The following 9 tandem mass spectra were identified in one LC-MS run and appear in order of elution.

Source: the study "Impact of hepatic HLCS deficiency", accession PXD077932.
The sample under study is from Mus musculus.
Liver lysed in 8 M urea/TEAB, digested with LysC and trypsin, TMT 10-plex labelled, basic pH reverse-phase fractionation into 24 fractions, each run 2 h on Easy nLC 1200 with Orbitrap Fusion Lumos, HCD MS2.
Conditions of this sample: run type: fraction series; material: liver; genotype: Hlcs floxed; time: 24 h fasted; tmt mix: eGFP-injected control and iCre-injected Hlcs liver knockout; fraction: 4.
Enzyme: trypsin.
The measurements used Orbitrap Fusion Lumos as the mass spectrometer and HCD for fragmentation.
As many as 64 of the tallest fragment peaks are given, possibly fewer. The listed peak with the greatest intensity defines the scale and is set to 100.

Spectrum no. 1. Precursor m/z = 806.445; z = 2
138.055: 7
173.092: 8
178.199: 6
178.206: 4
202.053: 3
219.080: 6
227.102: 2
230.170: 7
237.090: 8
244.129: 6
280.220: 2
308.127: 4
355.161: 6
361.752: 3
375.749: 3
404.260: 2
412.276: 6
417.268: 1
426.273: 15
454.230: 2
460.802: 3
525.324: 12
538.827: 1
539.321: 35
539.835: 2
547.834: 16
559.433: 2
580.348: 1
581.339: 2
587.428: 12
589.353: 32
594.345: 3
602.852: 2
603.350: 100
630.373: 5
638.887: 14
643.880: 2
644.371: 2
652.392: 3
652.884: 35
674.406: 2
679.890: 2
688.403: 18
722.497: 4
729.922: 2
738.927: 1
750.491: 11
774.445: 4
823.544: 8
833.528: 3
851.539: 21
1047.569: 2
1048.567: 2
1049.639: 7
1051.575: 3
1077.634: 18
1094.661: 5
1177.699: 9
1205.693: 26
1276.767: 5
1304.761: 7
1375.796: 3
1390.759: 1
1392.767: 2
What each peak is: y2+ (237.090) | y3+ (308.127) | b1+ (587.428) | b2+ (750.491) | b3+ (851.539) | b5+ (1077.634) | b5++ (539.321) | b6+ (1205.693) | b6++ (603.350) | b7+ (1304.761) | b7++ (652.884) | b8+ (1375.796) | b8++ (688.403) | y2-CH4SO+ (173.092) | y2-H2O+ (219.080) | y3-CH4SO+ (244.129) | b3-H2O+ (833.528) | b6-H2O++ (594.345) | b7-H2O++ (643.880) | b7-NH3++ (644.371) | b8-NH3++ (679.890) | a1+ (559.433) | a2+ (722.497) | a3+ (823.544) | a5+ (1049.639) | a6+ (1177.699) | a7+ (1276.767) | parent-CH4SO++ (774.445) | internal PE (227.102) | internal PEQ (355.161) | internal PEQV (454.230) | whole tag (230.170)
Top candidate: (tmt)-K(tmt)YTPEQVAM(ox)A
Estimated confidence: high

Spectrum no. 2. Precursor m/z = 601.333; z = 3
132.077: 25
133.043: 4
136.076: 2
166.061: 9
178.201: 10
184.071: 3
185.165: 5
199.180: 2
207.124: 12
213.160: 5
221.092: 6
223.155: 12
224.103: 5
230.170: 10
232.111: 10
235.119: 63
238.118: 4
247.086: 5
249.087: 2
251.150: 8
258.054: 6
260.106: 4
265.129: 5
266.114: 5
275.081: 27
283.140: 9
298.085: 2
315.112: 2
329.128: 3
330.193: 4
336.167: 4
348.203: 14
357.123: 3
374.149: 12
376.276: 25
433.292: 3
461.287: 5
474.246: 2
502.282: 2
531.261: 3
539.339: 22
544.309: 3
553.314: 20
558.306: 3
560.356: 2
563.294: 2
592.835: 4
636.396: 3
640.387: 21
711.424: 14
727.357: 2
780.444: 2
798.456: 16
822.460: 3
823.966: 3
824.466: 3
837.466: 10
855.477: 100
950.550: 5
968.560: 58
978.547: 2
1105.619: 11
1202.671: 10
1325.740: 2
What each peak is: y1+ (376.276) | y2+ (539.339) | y3+ (640.387) | y4+ (711.424) | y5+ (798.456) | y6+ (855.477) | y7+ (968.560) | y8+ (1105.619) | y8++ (553.314) | y9+ (1202.671) | b2+ (275.081) | b3+ (374.149) | y5-H2O+ (780.444) | y6-H2O+ (837.466) | y7-H2O+ (950.550) | y8-H2O++ (544.309) | y9-H2O++ (592.835) | b2-NH3+ (258.054) | b3-NH3+ (357.123) | a2+ (247.086) | internal VI-CO (185.165) | internal PH-CO (207.124) | internal VI (213.160) | internal HI-CO (223.155) | internal C(cam)V-CO (232.111) | internal PH (235.119) | internal HI (251.150) | internal C(cam)V (260.106) | internal LPH (348.203) | internal ILPH (461.287) | internal PHIGSA (563.294) | imm C(cam) (133.043) | imm Y (136.076) | whole tag (230.170)
Top candidate: NC(cam)VILPHIGSATYK(tmt)
Estimated confidence: high

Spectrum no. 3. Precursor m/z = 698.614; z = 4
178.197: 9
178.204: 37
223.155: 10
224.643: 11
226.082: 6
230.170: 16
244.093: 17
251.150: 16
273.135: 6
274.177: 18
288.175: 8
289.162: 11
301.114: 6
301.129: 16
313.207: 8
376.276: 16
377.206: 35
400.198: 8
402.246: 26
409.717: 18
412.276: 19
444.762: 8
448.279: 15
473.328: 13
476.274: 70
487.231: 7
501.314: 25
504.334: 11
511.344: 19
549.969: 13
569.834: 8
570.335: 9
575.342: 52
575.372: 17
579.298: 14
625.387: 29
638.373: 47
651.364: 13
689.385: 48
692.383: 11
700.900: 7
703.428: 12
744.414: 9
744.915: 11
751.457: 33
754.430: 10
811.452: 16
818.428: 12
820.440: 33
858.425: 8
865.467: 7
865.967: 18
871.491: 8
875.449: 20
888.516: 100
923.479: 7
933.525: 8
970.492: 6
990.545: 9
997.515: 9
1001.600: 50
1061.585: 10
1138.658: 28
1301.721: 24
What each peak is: y3+ (289.162) | y4+ (402.246) | y5+ (501.314) | y6+ (638.373) | y7+ (751.457) | y8+ (888.516) | y8++ (444.762) | y9+ (1001.600) | y10+ (1138.658) | y10++ (569.834) | y11+ (1301.721) | y11++ (651.364) | y12++ (700.900) | y13++ (744.414) | y16++ (865.467) | b1+ (377.206) | b2+ (476.274) | b3+ (575.342) | b4+ (689.385) | b5+ (818.428) | b6+ (875.449) | y8-NH3+ (871.491) | y12-NH3++ (692.383) | b2-CH4SO+ (412.276) | b3-CH4SO+ (511.344) | b4-CH4SO+ (625.387) | b5-CH4SO+ (754.430) | b6-CH4SO+ (811.452) | b6-NH3+ (858.425) | b8-CH4SO+ (997.515) | a2+ (448.279) | internal HI-CO (223.155) | internal NE-H2O (226.082) | internal NE (244.093) | internal HI (251.150) | internal YH-CO (273.135) | internal NEG (301.114) | internal YH (301.129) | internal VYH (400.198) | internal SVYH (487.231) | whole tag (230.170) | y10++ M+1 (570.335) | y13++ M+1 (744.915) | y16++ M+1 (865.967)
Top candidate: (tmt)-M(ox)VVNEGADGGQSVYHIHLHVLGGR via the M+1 peak
Estimated confidence: high

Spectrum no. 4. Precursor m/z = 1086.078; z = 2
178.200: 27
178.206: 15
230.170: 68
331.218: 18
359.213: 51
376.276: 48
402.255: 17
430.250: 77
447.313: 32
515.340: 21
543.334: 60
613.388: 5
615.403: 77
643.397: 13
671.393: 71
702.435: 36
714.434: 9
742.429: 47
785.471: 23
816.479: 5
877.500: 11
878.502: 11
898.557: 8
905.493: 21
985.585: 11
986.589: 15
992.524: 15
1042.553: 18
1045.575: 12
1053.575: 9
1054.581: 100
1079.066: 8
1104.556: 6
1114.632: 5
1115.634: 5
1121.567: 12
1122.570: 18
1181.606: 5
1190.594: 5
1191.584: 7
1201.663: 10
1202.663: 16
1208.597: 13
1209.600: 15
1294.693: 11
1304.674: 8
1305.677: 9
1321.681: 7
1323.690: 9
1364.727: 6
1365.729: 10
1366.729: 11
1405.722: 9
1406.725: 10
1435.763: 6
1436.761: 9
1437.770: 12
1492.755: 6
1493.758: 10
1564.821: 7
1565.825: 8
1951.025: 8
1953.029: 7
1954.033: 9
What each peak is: y1+ (376.276) | y2+ (447.313) | y4+ (615.403) | y5+ (702.435) | b1+ (359.213) | b2+ (430.250) | b3+ (543.334) | b4+ (671.393) | b5+ (742.429) | b6+ (905.493) | b7+ (992.524) | b8+ (1121.567) | b9+ (1208.597) | b10+ (1321.681) | y6-CH4SO+ (785.471) | y7-CH4SO+ (898.557) | y8-CH4SO+ (985.585) | y9-CH4SO+ (1114.632) | y10-CH4SO+ (1201.663) | y11-CH4SO+ (1364.727) | y12-CH4SO+ (1435.763) | b9-H2O+ (1190.594) | b9-NH3+ (1191.584) | a1+ (331.218) | a2+ (402.255) | a3+ (515.340) | a4+ (643.397) | a5+ (714.434) | a6+ (877.500) | parent-CH4SO++ (1053.575) | whole tag (230.170) | a6+ M+1 (878.502) | y8-CH4SO+ M+1 (986.589) | y9-CH4SO+ M+1 (1115.634) | b8+ M+1 (1122.570) | y10-CH4SO+ M+1 (1202.663) | b9+ M+1 (1209.600) | y11-CH4SO+ M+1 (1365.729) | y11-CH4SO+ M+2 (1366.729) | y12-CH4SO+ M+1 (1436.761) | y12-CH4SO+ M+2 (1437.770)
Top candidate: (tmt)-EAIQAYSESLM(ox)SPAAK(tmt) via the M+1 peak
Estimated confidence: high

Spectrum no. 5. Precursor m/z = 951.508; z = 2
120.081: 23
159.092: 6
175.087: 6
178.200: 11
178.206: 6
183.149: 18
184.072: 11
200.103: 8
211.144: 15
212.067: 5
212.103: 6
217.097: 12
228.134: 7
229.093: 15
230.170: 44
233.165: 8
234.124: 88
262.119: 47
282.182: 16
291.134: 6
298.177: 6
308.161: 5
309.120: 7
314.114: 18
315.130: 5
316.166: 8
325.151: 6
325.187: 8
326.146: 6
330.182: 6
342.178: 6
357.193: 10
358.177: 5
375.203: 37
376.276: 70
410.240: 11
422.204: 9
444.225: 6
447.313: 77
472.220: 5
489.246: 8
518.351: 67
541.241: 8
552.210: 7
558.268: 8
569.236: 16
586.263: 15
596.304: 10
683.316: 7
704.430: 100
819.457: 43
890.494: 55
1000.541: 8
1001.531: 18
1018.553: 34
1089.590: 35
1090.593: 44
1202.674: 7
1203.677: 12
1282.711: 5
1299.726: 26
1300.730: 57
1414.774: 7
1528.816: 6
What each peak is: y1+ (376.276) | y2+ (447.313) | y3+ (518.351) | y4+ (704.430) | y5+ (819.457) | y6+ (890.494) | y7+ (1018.553) | y8+ (1089.590) | y9+ (1202.674) | y10+ (1299.726) | b2+ (262.119) | b3+ (375.203) | b4+ (489.246) | y7-H2O+ (1000.541) | y7-NH3+ (1001.531) | y10-NH3+ (1282.711) | b3-H2O+ (357.193) | b3-NH3+ (358.177) | b4-NH3+ (472.220) | b5-NH3+ (586.263) | b6-NH3+ (683.316) | a2+ (234.124) | internal PL-CO (183.149) | internal AQ (200.103) | internal PL (211.144) | internal NP (212.103) | internal IN (228.134) | internal NN (229.093) | internal PLA (282.182) | internal QAD (315.130) | internal NPL (325.187) | internal NNP (326.146) | internal INN (342.178) | internal PLAQ (410.240) | internal PLAQAD (596.304) | imm F (120.081) | imm W (159.092) | whole tag (230.170) | y8+ M+1 (1090.593)
Top candidate: NFINNPLAQADWAAK(tmt)
Estimated confidence: high

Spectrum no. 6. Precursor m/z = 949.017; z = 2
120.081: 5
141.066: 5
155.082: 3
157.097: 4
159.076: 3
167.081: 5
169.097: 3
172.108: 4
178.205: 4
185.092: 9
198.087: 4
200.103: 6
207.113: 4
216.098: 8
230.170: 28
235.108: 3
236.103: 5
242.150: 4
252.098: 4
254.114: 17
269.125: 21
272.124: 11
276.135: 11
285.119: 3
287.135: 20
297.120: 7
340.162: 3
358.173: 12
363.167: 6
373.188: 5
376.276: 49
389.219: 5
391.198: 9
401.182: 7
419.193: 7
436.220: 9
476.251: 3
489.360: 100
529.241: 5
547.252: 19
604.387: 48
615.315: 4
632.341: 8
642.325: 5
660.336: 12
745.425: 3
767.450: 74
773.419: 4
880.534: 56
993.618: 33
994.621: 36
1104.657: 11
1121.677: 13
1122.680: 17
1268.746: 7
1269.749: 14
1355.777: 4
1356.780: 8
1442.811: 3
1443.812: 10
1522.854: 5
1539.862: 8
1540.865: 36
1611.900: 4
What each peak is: y1+ (376.276) | y2+ (489.360) | y3+ (604.387) | y4+ (767.450) | y5+ (880.534) | y6+ (993.618) | y7+ (1121.677) | y8+ (1268.746) | y9+ (1355.777) | y10+ (1442.811) | y11+ (1539.862) | b2+ (159.076) | b3+ (287.135) | b4+ (358.173) | y7-NH3+ (1104.657) | b2-H2O+ (141.066) | b3-H2O+ (269.125) | b4-H2O+ (340.162) | internal PS-CO (157.097) | internal PS-H2O (167.081) | internal AP (169.097) | internal QA-CO (172.108) | internal PS (185.092) | internal SQ-H2O (198.087) | internal QA (200.103) | internal SF-CO (207.113) | internal SQ (216.098) | internal SF (235.108) | internal QL (242.150) | internal PSS-H2O (254.114) | internal PSS (272.124) | internal FQ (276.135) | internal SFQ (363.167) | internal FQL (389.219) | internal PSSF (419.193) | internal SFQL (476.251) | internal PSSFQ (547.252) | internal PSSFQL (660.336) | imm F (120.081) | whole tag (230.170) | y6+ M+1 (994.621) | y7+ M+1 (1122.680)
Top candidate: ASQAPSSFQLLYDLK(tmt)
Estimated confidence: high

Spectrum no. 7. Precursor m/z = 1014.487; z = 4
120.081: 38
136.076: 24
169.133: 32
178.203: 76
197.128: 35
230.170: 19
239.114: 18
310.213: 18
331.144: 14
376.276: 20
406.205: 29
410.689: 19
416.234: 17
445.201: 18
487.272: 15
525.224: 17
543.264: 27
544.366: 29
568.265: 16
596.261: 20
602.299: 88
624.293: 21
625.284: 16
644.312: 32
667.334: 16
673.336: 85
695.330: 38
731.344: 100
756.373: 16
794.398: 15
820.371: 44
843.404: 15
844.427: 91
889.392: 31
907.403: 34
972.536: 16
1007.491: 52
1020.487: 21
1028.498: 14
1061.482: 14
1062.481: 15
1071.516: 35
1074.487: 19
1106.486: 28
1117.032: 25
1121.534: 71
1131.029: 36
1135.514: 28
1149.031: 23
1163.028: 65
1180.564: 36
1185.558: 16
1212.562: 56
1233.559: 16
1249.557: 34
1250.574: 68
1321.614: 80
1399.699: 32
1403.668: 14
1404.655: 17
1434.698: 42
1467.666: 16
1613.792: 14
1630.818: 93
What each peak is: y4+ (406.205) | y5+ (543.264) | y6+ (644.312) | y7+ (731.344) | y8+ (844.427) | y9+ (1007.491) | y10+ (1121.534) | y11+ (1250.574) | y12+ (1321.614) | y13+ (1434.698) | y15+ (1630.818) | b2+ (416.234) | b3+ (487.272) | b4+ (602.299) | b5+ (673.336) | b6+ (820.371) | b7+ (907.403) | b8+ (1020.487) | b9+ (1135.514) | b11+ (1249.557) | b13+ (1467.666) | b20++ (1106.486) | b21++ (1163.028) | b22++ (1212.562) | y11-NH3+ (1233.559) | y15-NH3+ (1613.792) | b6-CH4SO+ (756.373) | b7-CH4SO+ (843.404) | b7-H2O+ (889.392) | b9-CH4SO+ (1071.516) | b11-CH4SO+ (1185.558) | b13-CH4SO+ (1403.668) | internal VP-CO (169.133) | internal VP (197.128) | internal TH (239.114) | internal LVP (310.213) | internal C(cam)GL (331.144) | imm F (120.081) | imm Y (136.076) | whole tag (230.170)
Top candidate: (tmt)-GEADAM(ox)SLDGGFAYVAGHC(cam)GLVPVLAENYLSTHSSGR via the M+1 peak
Estimated confidence: high

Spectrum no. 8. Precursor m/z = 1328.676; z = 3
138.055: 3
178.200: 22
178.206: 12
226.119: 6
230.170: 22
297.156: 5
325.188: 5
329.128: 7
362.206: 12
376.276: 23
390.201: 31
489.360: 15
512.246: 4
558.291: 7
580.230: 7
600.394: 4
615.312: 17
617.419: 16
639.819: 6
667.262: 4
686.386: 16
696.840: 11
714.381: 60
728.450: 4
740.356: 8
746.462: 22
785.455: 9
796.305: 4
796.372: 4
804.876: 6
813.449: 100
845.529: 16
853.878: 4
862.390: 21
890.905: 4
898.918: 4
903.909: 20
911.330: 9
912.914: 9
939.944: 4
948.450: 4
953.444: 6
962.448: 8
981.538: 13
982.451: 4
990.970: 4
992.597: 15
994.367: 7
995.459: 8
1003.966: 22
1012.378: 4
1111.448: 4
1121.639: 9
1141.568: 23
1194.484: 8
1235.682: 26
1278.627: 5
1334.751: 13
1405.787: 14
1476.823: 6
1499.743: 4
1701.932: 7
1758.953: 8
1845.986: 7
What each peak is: y1+ (376.276) | y2+ (489.360) | y3+ (617.419) | y4+ (746.462) | y5+ (845.529) | y6+ (992.597) | y7+ (1121.639) | y8+ (1235.682) | y9+ (1334.751) | y10+ (1405.787) | y11+ (1476.823) | y13+ (1701.932) | y14+ (1758.953) | y15+ (1845.986) | b1+ (390.201) | b3+ (558.291) | b4+ (615.312) | b5+ (714.381) | b6+ (813.449) | b8+ (981.538) | b9+ (1141.568) | b10+ (1278.627) | b10++ (639.819) | b11++ (696.840) | b12++ (740.356) | b13++ (804.876) | b14++ (862.390) | b15++ (912.914) | b16++ (962.448) | y3-NH3+ (600.394) | y4-H2O+ (728.450) | b14-NH3++ (853.878) | b15-H2O++ (903.909) | b16-H2O++ (953.444) | b17-H2O++ (1003.966) | a1+ (362.206) | a5+ (686.386) | a6+ (785.455) | internal PQ (226.119) | internal PQA (297.156) | internal PAGV (325.188) | internal PAC(cam) (329.128) | internal PAC(cam)HN (580.230) | internal PAC(cam)HNS (667.262) | whole tag (230.170)
Top candidate: (tmt)-C(cam)PAGVVPAC(cam)HNSEDTVTISGPQAAVNEFVEQLK(tmt) via the M+1 peak
Estimated confidence: high

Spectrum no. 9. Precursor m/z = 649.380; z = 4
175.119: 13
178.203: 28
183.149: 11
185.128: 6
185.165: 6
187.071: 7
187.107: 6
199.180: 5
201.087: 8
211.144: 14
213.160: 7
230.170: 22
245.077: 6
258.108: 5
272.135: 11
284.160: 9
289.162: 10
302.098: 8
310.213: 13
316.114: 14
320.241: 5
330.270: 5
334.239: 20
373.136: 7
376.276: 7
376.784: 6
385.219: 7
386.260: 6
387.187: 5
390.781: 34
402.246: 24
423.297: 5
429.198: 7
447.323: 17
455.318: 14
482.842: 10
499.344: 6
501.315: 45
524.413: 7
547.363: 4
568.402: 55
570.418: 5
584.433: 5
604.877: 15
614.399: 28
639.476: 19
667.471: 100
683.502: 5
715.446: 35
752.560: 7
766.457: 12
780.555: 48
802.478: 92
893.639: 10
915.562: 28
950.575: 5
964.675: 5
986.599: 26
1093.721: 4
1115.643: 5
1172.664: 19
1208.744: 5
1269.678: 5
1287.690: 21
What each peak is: y1+ (175.119) | y2+ (289.162) | y3+ (402.246) | y4+ (501.315) | y5+ (614.399) | y6+ (715.446) | y7+ (802.478) | y8+ (915.562) | y9+ (986.599) | y10+ (1115.643) | y11+ (1172.664) | y12+ (1287.690) | b2+ (455.318) | b3+ (568.402) | b4+ (667.471) | b4++ (334.239) | b5+ (780.555) | b5++ (390.781) | b6+ (893.639) | b6++ (447.323) | b7+ (964.675) | b7++ (482.842) | b8+ (1093.721) | b8++ (547.363) | b9+ (1208.744) | b9++ (604.877) | y2-NH3+ (272.135) | y3-NH3+ (385.219) | y12-H2O+ (1269.678) | a1+ (330.270) | a4+ (639.476) | a5+ (752.560) | internal PL-CO (183.149) | internal IA (185.128) | internal LV-CO (185.165) | internal GE (187.071) | internal AE (201.087) | internal PL (211.144) | internal LV (213.160) | internal ED (245.077) | internal GEA (258.108) | internal DGE (302.098) | internal PLV (310.213) | internal AED (316.114) | internal DGEA (373.136) | internal PLVI (423.297) | internal IAED (429.198) | whole tag (230.170)
Top candidate: K(tmt)PLVIIAEDVDGEALSTLVLNR
Estimated confidence: high